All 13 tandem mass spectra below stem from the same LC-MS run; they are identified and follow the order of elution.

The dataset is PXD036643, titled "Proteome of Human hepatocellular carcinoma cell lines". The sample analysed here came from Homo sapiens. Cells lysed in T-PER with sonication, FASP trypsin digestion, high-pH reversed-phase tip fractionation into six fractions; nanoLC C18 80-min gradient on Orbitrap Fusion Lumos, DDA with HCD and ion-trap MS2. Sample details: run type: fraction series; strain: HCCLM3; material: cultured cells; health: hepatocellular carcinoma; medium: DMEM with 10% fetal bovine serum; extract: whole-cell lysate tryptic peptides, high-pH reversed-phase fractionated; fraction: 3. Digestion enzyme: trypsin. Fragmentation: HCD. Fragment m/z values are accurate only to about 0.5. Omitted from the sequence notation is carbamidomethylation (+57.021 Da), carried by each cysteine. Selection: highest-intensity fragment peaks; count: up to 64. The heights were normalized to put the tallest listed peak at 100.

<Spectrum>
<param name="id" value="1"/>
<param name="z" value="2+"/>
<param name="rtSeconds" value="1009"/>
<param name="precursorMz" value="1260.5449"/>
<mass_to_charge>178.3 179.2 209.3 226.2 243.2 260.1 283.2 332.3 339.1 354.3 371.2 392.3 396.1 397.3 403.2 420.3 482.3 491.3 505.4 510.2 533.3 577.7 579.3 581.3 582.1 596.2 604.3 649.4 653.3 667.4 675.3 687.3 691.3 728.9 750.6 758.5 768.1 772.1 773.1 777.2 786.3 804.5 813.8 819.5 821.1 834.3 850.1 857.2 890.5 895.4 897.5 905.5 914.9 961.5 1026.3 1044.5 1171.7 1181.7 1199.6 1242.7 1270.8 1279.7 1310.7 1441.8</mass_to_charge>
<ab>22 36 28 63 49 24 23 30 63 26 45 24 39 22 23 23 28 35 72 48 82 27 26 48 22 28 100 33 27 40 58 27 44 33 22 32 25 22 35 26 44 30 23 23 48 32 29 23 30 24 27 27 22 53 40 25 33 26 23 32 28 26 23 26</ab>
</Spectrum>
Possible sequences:
1. IGPQHAATNATHAGNQGGQQAGGGCC, probability 0.99
Modifications: only the fixed ones
Bond coverage: 13 of 25
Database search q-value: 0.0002
Species: Homo sapiens
Order taken from the database: I1-H5, T8-N9, T11-H12, G14-N15, Q16-Q20
Fragment matches: 604.3: b6+; 533.3: b5+; 505.4: a5+; 339.1: y2+; 675.3: b7+; 961.5: b10+; 510.2: y5+; 581.3: y6+; 691.3: y7-H2O+; 396.1: y3+; 179.2: y1+; 1171.7: b25++ or a12+; 758.5: b8-H2O+; 890.5: b9+; 1270.8: b13+; 1181.7: b12-H2O+; 1441.8: b15+; 1044.5: b11-H2O+; 1199.6: b12+; 1310.7: b14-NH3+; 582.1: y6+ 13C

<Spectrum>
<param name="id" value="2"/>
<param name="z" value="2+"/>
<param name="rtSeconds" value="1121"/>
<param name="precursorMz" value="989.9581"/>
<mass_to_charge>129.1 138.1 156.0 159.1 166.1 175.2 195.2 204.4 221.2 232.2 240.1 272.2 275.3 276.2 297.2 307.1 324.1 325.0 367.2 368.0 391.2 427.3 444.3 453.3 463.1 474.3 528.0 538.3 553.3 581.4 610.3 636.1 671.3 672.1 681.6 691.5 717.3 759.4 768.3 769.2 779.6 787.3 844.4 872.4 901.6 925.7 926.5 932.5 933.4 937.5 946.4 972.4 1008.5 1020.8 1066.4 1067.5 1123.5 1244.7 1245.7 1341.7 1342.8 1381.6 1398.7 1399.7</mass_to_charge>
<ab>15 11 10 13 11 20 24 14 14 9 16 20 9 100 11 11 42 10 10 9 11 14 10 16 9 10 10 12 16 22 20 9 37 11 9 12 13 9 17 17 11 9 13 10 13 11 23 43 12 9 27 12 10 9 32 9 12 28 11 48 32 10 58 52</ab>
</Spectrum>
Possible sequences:
1. KEWHGPPSQGPSYHDTR, probability 0.99
Modifications: none
Bond coverage: 9 of 16
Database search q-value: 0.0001
Species: Homo sapiens
Order taken from the database: K1-W3, P7-Q9, G10-S12, Y13-H14
Fragment matches: 276.2: y2+; 1398.7: y13+; 1399.7: y13+ 13C; 1341.7: y12+; 932.5: y8+; 671.3: y12++; 1342.8: y12+ 13C; 1244.7: y11+; 581.4: b4+; 610.3: a5+; 175.2: y1+; 768.3: y14++; 240.1: b2-H2O+; 427.3: b3-NH3+; 159.1: Imm-W; 691.5: y5+; 933.4: y8+ 13C; 1245.7: y11+ 13C; 391.2: y3+; 444.3: b3+

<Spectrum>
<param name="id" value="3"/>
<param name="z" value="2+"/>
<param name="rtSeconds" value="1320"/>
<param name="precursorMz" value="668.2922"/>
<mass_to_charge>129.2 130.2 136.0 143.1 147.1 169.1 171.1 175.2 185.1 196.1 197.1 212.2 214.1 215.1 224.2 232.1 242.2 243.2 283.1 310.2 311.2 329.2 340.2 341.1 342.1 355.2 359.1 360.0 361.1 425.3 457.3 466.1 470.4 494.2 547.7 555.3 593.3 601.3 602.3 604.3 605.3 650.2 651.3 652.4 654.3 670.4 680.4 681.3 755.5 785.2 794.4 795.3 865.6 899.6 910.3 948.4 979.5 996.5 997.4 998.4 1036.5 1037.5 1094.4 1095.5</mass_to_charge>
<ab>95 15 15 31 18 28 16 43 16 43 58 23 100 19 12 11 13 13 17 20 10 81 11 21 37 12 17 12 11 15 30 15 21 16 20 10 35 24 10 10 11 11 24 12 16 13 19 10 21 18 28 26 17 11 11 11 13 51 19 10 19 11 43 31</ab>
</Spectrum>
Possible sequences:
1. QIPSDGHCMYK, probability 0.99
Modifications: only the fixed ones
Bond coverage: 8 of 10
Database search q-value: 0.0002
Species: Homo sapiens
Order taken from the database: G6-H7, C8-M9
Fragment matches: 214.1: a2+; 129.2: y1-H2O+; 1094.4: y9+; 1095.5: y9+ 13C; 795.3: y6+; 601.3: y4+; 547.7: y9++; 310.2: y2+; 997.4: y8+; 147.1: y1+; 136.0: Imm-Y; 242.2: b2+; 224.2: b2-H2O+; 910.3: y7+; 998.4: y8+ 13C; 602.3: y4+ 13C; 604.3: y10++

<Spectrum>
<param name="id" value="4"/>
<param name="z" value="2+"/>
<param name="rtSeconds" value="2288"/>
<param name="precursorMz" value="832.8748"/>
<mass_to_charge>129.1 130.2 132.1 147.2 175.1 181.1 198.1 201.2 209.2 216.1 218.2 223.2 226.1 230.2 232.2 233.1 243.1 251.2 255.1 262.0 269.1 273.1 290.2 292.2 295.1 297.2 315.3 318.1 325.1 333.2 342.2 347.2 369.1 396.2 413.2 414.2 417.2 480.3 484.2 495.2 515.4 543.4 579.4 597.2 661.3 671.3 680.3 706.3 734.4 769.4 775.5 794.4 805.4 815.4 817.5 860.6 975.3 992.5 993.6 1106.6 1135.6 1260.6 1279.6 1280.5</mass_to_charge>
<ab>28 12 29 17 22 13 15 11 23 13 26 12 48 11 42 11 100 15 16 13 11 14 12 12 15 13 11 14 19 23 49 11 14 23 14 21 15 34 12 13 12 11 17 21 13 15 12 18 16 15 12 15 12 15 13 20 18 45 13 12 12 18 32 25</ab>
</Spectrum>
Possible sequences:
1. GSQIGSCGTGVQWDGR, probability 0.90
Modifications: only the fixed ones
Bond coverage: 9 of 15
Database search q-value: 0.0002
Species: Homo sapiens
Order taken from the database: G1-Q3, G5-S6, G8-T9, G10-V11, Q12-W13
Fragment matches: 232.2: y2+; 1279.6: y12+; 1280.5: y12+ 13C; 175.1: y1+; 975.3: y9+; 255.1: b3-H2O+; 273.1: b3+; 369.1: b4-NH3+; 817.5: y7+; 661.3: y5+; 1135.6: y10+; 347.2: y3+

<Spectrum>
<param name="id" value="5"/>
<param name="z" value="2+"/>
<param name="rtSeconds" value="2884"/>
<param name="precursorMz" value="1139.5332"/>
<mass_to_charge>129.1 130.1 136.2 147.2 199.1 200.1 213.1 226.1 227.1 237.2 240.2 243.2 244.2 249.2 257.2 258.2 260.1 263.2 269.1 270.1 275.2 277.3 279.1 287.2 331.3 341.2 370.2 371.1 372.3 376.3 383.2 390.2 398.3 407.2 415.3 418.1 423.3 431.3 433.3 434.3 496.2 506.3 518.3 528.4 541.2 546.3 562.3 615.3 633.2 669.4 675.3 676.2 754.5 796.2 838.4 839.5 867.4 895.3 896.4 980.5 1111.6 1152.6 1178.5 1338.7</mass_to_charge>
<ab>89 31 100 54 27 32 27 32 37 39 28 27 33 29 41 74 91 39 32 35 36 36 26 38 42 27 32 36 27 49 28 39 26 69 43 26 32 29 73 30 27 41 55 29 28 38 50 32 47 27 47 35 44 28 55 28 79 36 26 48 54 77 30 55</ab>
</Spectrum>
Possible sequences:
1. KMQASPEYQDYVYLEGTQK, probability 0.99
Modifications: none
Bond coverage: 10 of 18
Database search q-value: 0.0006
Species: Homo sapiens
Order taken from the database: K1-M2, Q3-S5, P6-D10, Y11-V12
Fragment matches: 136.2: Imm-Y; 260.1: b2+; 129.1: y1-H2O+; 433.3: y4+; 838.4: y7+; 147.2: y1+; 562.3: y5+; 376.3: y3+; 675.3: y6+; 257.2: y2-H2O+; 546.3: b5+; 275.2: y2+; 370.2: b3-H2O+; 1178.5: b10+; 434.3: y4+ 13C; 431.3: a4+; 528.4: b5-H2O+; 839.5: y7+ 13C; 243.2: b2-NH3+

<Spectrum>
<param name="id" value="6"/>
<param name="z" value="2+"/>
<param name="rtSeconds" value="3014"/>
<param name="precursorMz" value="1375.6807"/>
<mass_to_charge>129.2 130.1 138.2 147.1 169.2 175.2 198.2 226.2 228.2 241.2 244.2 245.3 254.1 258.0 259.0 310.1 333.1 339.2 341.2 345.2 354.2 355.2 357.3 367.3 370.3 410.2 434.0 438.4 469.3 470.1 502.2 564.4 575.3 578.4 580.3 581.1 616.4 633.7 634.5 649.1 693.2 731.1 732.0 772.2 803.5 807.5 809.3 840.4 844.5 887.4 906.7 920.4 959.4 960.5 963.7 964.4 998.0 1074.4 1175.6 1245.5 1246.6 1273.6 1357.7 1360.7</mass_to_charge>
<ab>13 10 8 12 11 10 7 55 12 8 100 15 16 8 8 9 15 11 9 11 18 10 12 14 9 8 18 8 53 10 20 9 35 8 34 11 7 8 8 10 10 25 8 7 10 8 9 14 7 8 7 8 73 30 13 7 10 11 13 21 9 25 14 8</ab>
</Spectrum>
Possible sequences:
1. TREDNDLDSQVSQEGLGPVLQPQPK, probability 0.99
Modifications: none
Bond coverage: 12 of 24
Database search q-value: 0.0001
Species: Homo sapiens
Order taken from the database: T1-R2, E3-D4, S9-V11, Q13-G17, P18-Q21, P22-Q23
Fragment matches: 244.2: y2+; 959.4: b8+; 226.2: y2-H2O+; 469.3: y4+; 580.3: y5-NH3+; 960.5: b8+ 13C; 1273.6: b11+; 731.1: b6+; 502.2: b4+; 354.2: y3-H2O+; 129.2: y1-H2O+; 147.1: y1+; 581.1: y5-NH3+ 13C; 470.1: y4+ 13C; 809.3: b14++ or y7+; 258.0: b2+; 732.0: b6+ 13C; 887.4: y17-H2O++; 1360.7: b12+; 241.2: b2-NH3+; 616.4: b5+; 844.5: b7+; 906.7: y8+

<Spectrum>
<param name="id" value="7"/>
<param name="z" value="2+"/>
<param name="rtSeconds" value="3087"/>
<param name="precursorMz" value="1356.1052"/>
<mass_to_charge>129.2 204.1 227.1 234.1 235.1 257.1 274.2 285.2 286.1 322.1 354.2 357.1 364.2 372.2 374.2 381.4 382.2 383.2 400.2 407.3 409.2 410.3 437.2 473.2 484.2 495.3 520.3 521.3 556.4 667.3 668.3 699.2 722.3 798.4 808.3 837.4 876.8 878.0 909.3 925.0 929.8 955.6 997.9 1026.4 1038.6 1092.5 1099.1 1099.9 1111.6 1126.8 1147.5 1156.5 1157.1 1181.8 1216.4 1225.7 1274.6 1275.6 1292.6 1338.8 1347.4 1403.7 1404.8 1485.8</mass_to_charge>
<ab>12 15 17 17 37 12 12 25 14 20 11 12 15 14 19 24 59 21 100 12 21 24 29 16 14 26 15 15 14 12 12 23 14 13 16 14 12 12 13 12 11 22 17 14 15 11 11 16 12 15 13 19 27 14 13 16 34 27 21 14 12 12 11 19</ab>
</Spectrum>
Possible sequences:
1. DFHPSDHTELEEYRPEFSNFSK, probability 0.90
Modifications: none
Bond coverage: 9 of 21
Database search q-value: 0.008
Species: Homo sapiens
Order taken from the database: D1-H3, P4-D6, H7-E11, P15-S18, S21-K22
Fragment matches: 400.2: b3+; 382.2: b3-H2O+; 235.1: a2+; 1274.6: y10+; 1275.6: y10+ 13C; 495.3: y4+; 381.4: y3+; 699.2: b6+; 955.6: y8+; 383.2: b3-H2O+ 13C; 1156.5: y19++; 234.1: y2+; 808.3: a7+; 364.2: y3-NH3+; 372.2: a3+; 556.4: a5+; 909.3: a8+; 1111.6: y9+; 1403.7: y11+; 1347.4: p-H2O++; 129.2: y1-H2O+; 1404.8: y11+ 13C

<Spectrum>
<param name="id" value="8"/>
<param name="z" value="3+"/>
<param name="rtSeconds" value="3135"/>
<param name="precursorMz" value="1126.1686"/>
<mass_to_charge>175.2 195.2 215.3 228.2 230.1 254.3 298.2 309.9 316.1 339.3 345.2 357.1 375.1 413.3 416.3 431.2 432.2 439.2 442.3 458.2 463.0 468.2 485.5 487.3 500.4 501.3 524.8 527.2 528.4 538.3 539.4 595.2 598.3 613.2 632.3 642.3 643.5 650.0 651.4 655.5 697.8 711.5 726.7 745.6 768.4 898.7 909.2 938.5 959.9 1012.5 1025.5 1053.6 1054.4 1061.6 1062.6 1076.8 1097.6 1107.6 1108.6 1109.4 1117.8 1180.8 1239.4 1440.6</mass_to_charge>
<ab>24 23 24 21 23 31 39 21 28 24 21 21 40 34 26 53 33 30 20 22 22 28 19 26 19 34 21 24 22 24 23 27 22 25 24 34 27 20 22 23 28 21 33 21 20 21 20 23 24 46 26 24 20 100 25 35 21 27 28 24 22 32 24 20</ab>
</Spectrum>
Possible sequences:
1. GTLENSNSPVPEFSHGIGISNADSQSTCDAER, probability 0.90
Modifications: only the fixed ones
Bond coverage: 7 of 31
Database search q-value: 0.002
Species: Homo sapiens
Order taken from the database: G1-E12, F13-I19, A22-D23, S24-D29, A30-E31
Fragment matches: 1012.5: b20++; 375.1: y3+; 1076.8: y20++; 175.2: y1+; 959.9: y18++ or b19-H2O++; 1239.4: y11+; 1053.6: y9+; 632.3: y5-H2O+; 527.2: y9++; 357.1: y3-H2O+; 1440.6: y13+

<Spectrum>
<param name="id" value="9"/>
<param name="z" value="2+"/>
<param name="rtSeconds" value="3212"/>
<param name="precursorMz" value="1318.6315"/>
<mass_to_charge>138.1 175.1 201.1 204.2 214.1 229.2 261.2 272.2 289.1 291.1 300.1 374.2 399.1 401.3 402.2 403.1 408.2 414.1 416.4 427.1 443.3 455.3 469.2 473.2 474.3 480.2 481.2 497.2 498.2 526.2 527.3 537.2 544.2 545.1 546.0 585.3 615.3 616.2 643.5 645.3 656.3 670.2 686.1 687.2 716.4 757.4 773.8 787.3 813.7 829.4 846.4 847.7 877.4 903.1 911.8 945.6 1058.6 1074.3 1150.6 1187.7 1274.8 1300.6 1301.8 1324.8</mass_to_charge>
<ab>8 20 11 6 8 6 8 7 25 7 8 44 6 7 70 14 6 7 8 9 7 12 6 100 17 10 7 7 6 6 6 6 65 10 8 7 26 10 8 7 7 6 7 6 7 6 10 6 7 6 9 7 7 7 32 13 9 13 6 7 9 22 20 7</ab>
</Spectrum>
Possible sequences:
1. [+42.0106]-MDLAAAAEPGAGSQHLEVRDEVAEK, probability 0.99
Modifications: acetylation on the N-terminus
Bond coverage: 10 of 24
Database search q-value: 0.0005
Species: Homo sapiens
Order taken from the database: M1-D2, A7-E8, P9-Q14, L16-E17, R19-K25
Fragment matches: 473.2: b4+; 402.2: b3+; 544.2: b5+; 374.2: a3+; 911.8: y17++; 615.3: b6+; 289.1: b2+; 474.3: b4+ 13C; 403.1: b3+ 13C; 945.6: y8+; 455.3: b4-H2O+; 545.1: b5+ 13C; 616.2: b6+ 13C; 846.4: y7+; 261.2: a2+; 1324.8: y11+; 1187.7: y10+; 527.3: b5-NH3+; 787.3: a8+; 526.2: b5-H2O+; 829.4: y7-NH3+

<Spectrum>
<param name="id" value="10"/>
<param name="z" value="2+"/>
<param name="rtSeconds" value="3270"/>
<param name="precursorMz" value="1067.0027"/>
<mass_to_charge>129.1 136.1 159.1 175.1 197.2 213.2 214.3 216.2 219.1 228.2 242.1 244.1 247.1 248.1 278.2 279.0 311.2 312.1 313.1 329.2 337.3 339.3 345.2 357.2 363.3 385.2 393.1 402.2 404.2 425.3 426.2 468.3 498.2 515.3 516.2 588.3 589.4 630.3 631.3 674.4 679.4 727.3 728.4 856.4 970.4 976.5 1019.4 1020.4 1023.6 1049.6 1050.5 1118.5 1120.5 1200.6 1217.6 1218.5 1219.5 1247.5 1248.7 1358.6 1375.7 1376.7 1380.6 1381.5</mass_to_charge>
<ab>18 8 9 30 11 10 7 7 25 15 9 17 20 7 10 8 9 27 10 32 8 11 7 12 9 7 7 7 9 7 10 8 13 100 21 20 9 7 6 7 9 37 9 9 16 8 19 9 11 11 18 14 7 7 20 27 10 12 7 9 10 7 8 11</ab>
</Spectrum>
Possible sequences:
1. KLNECLQEVYEPDWPGR, probability 0.99
Modifications: only the fixed ones
Bond coverage: 11 of 16
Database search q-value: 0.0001
Species: Homo sapiens
Order taken from the database: K1-L2, N3-L6, P15-G16
Fragment matches: 515.3: y4+; 727.3: y6+; 329.2: y3+; 175.1: y1+; 312.1: y3-NH3+; 516.2: y4+ 13C; 1019.4: y8+; 1118.5: y9+; 498.2: y4-NH3+; 1247.5: y10+; 339.3: b3-NH3+; 1375.7: y11+; 1020.4: y8+ 13C; 728.4: y6+ 13C; 242.1: b2+; 856.4: y7+; 311.2: y3-H2O+; 159.1: Imm-W; 1358.6: y11-NH3+; 679.4: y11-H2O++; 468.3: b4-NH3+; 136.1: Imm-Y; 1376.7: y11+ 13C; 1248.7: y10+ 13C; 630.3: y5+

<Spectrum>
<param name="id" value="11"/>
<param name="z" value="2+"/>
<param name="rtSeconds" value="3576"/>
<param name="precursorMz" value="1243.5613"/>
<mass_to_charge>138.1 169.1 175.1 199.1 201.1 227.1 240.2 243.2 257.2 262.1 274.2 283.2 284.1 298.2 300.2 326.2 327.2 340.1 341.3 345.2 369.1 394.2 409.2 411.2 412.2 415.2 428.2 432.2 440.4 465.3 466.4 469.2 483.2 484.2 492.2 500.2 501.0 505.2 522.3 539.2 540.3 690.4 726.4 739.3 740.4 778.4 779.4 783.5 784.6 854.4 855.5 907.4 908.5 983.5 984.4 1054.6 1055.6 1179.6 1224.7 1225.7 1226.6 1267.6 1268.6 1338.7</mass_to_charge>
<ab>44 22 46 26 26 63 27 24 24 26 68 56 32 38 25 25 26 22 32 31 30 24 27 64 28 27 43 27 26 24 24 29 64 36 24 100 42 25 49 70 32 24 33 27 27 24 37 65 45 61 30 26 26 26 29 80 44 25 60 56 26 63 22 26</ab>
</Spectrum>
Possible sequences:
1. SSGLFTSPEIEAPYTSEEEQER, probability 0.90
Modifications: none
Bond coverage: 6 of 21
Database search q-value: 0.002
Species: Homo sapiens
Order taken from the database: S1-L4, T6-E11, P13-E17, Q20-R22
Fragment matches: 1267.6: y10+; 175.1: y1+ or b2+; 345.2: b4+; 415.2: y3-NH3+; 432.2: y3+; 1338.7: y11+; 327.2: b4-H2O+; 492.2: b5+; 690.4: y5+; 1268.6: y10+ 13C

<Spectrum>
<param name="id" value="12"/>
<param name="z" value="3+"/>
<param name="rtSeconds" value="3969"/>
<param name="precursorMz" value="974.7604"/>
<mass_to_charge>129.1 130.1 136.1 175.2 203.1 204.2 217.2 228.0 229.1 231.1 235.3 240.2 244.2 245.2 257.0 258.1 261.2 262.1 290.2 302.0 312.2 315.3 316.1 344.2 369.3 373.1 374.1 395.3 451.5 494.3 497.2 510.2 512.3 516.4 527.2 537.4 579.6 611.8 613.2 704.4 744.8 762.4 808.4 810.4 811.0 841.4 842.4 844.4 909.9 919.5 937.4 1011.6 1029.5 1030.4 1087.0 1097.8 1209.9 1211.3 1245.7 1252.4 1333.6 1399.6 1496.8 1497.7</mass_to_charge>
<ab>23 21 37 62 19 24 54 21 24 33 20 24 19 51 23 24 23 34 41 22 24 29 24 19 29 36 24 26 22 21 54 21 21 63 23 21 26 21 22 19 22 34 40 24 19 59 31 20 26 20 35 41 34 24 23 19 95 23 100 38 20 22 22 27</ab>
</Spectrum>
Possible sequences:
1. TEDQACGGSLPFYPFAEDEPVDQGHR, probability 0.90
Modifications: only the fixed ones
Bond coverage: 10 of 25
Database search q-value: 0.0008
Species: Homo sapiens
Order taken from the database: T1-E2, D3-Y13, A16-D18, P20-D22
Fragment matches: 175.2: y1+; 497.2: y4+; 808.4: y7+; 1252.4: y11+; 136.1: Imm-Y; 937.4: y8+; 762.4: b7+ or b14++; 231.1: b2+; 369.3: y3+; 312.2: y2+; 1399.6: y12+; 1496.8: y13+; 919.5: y8-H2O+; 203.1: a2+

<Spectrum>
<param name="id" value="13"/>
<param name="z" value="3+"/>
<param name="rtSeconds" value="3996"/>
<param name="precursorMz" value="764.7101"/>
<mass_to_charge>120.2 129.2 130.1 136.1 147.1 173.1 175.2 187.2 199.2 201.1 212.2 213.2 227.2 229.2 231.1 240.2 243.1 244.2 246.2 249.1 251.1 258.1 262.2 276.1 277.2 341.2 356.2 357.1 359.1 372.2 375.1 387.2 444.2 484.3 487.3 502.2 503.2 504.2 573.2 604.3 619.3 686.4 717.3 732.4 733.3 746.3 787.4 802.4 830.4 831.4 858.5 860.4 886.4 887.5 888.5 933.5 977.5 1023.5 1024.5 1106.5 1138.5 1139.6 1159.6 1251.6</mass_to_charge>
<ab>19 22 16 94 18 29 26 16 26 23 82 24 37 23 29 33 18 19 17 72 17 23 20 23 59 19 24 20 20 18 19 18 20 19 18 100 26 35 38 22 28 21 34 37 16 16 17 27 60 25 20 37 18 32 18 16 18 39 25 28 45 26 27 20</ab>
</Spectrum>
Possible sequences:
1. GRDDCLLFEAGTVATLAPEEK, probability 0.99
Modifications: only the fixed ones
Bond coverage: 13 of 20
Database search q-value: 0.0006
Species: Homo sapiens
Order taken from the database: G1-D4, A10-V13, P18-E19
Fragment matches: 502.2: y4+; 830.4: b7+; 573.2: y5+; 860.4: b16++; 717.3: b6+; 1106.5: b9+; 802.4: a7+; 503.2: y4+ 13C; 831.4: b7+ 13C; 276.1: y2+; 129.2: y1-H2O+; 604.3: b5+; 686.4: y6+; 444.2: b4+; 359.1: b6++; 858.5: y8+; 120.2: Imm-F; 484.3: y4-H2O+; 977.5: b8+; 147.1: y1+; 787.4: y7+